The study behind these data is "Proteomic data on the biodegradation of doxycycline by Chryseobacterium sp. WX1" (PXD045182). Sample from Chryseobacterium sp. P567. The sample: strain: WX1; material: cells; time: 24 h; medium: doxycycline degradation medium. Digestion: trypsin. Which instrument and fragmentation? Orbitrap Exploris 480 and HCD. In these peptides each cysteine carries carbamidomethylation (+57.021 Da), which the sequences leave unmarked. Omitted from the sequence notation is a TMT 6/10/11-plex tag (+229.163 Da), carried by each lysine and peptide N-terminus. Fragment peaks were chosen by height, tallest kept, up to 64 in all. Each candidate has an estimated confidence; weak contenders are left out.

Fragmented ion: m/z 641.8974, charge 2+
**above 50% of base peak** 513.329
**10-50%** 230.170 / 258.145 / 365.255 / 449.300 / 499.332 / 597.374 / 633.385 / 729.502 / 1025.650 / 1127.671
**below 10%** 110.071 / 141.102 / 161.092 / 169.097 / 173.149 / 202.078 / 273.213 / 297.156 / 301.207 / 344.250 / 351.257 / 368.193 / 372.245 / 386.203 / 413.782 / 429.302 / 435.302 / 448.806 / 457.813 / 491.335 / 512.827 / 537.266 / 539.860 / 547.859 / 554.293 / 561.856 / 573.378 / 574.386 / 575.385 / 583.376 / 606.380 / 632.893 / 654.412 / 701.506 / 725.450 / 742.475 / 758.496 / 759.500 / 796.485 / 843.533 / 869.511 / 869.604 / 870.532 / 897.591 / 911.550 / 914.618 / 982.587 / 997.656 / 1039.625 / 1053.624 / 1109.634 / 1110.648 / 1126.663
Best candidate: AAKPAQPAA
Est. probability: 0.99
Runners-up: n/a
Formula: C52[13C]8H101N13[15N]2O15
Calculated monoisotopic mass: 1281.7811 Da
Error: -0.6 ppm
Share of listed intensity explained: 63%
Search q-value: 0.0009
Residues the ladder does not order: none
Fragment annotation: 141.10 (internal-PA-CO), 161.09 (y2), 169.10 (internal-PA), 230.17 (cleaved tag), 258.15 (y3), 273.21 (a1), 297.16 (internal-PAQ), 301.21 (b1), 344.25 (a2), 368.19 (y4-H2O), 372.25 (b2), 386.20 (y4), 413.78 (b4^2), 429.30 (internal-AK), 449.30 (b5^2), 513.33 (b6^2), 537.27 (y6-NH3), 554.29 (y6), 561.86 (b7^2), 597.37 (b8^2), 632.89 (precursor-H2O^2), 633.39 (precursor-NH3^2), 654.41 (internal-KPAQ), 701.51 (a3), 729.50 (b3), 897.59 (b5), 911.55 (y7), 982.59 (y8), 997.66 (a6), 1025.65 (b6)